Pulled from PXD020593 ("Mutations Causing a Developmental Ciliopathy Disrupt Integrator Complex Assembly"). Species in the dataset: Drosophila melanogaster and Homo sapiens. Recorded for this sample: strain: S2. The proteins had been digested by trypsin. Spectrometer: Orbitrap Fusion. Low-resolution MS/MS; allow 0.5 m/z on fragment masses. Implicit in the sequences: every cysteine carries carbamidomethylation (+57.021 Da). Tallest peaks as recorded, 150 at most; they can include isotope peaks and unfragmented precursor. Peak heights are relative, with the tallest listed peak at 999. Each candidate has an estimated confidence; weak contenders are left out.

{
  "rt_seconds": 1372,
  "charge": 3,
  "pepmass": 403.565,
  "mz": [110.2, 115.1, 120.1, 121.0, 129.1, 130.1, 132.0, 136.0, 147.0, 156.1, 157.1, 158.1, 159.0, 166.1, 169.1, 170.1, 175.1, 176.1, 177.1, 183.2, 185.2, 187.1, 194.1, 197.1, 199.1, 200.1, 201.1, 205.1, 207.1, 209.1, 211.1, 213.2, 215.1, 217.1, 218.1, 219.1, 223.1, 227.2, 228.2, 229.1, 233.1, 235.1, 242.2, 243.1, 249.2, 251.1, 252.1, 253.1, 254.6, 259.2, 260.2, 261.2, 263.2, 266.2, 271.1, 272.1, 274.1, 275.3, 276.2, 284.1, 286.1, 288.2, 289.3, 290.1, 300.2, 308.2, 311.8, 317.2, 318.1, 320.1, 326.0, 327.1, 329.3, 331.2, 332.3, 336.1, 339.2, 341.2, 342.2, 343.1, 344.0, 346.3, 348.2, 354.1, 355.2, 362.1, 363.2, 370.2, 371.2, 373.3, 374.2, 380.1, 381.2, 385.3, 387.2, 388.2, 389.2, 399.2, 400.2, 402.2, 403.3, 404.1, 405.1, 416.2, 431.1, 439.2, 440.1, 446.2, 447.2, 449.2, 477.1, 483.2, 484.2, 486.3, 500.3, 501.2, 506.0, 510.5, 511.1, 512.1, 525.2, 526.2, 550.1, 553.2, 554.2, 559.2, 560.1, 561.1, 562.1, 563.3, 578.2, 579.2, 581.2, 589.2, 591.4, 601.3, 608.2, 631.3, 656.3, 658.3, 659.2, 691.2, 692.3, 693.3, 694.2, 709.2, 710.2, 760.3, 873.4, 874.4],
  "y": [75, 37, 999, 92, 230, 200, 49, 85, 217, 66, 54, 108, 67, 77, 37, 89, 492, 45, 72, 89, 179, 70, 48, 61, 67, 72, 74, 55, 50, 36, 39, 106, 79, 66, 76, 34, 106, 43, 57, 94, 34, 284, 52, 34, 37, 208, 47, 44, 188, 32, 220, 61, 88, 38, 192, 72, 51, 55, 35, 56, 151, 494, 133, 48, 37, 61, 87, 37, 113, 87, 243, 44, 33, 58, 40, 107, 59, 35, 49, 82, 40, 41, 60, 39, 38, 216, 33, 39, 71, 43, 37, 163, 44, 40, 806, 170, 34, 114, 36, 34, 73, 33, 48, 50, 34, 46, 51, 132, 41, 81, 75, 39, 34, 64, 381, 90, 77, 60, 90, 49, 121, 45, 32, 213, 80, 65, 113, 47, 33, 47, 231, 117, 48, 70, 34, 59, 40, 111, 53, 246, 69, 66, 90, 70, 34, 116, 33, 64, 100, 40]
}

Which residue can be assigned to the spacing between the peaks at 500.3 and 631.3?
A difference of 131.0 is observed; it matches methionine (M), residue mass 131.0.

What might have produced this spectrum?
#1 TPHLEMLVLR (confidence 99%)

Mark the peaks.
y_1-NH3	158.1
y_1	175.1
b_2	199.1
y_2-NH3	271.1
y_2	288.2
b_3-H2O	318.1
b_3	336.1
y_3	387.2
y_3 isotope	388.2
b_4	449.2
y_4	500.3
y_4 isotope	501.2
b_5	578.2
b_5 isotope	579.2
y_5	631.3
b_6	709.2
b_6 isotope	710.2
y_7	873.4
y_7 isotope	874.4

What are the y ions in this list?
y1, y2, y3, y4, y5 and y7.

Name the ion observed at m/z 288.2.
m/z: 288.2 | Ion: y_2 | Description: the last 2 residues (LR), charge 1+

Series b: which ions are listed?
b2, b3, b4, b5 and b6.

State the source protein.
Common Dpr-interacting protein (cDIP, Q9VDD5, Drosophila melanogaster), residues 368 to 377; it is shared, with other genes numbering 1.